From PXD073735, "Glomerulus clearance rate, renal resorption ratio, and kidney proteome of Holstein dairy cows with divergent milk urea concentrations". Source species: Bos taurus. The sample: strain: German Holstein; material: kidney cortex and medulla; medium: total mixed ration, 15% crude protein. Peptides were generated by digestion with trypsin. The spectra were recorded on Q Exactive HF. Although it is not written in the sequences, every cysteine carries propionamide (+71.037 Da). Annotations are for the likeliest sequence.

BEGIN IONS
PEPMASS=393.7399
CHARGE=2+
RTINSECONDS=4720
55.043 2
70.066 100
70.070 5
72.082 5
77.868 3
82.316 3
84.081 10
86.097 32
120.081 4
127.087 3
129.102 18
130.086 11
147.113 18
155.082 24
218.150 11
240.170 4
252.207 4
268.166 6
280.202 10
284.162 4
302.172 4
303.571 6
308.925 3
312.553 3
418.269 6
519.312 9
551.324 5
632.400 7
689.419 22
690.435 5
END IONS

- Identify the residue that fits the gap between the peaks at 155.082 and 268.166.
  The difference is 113.084, which corresponds to leucine or isoleucine (L/I), residue mass 113.084.

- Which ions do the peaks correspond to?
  {"70.066": "immonium P", "84.081": "immonium K-NH3", "86.097": "immonium L/I", "127.087": "a2", "129.102": "y1-H2O", "130.086": "y1-NH3", "147.113": "y1", "155.082": "b2", "218.150": "y2", "240.170": "a3", "268.166": "b3", "284.162": "internal ITS-H2O", "302.172": "internal ITS", "418.269": "y4", "519.312": "y5", "551.324": "b6-H2O", "632.400": "y6", "689.419": "y7"}

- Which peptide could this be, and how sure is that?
  PGITSLAK (near certain, 99%)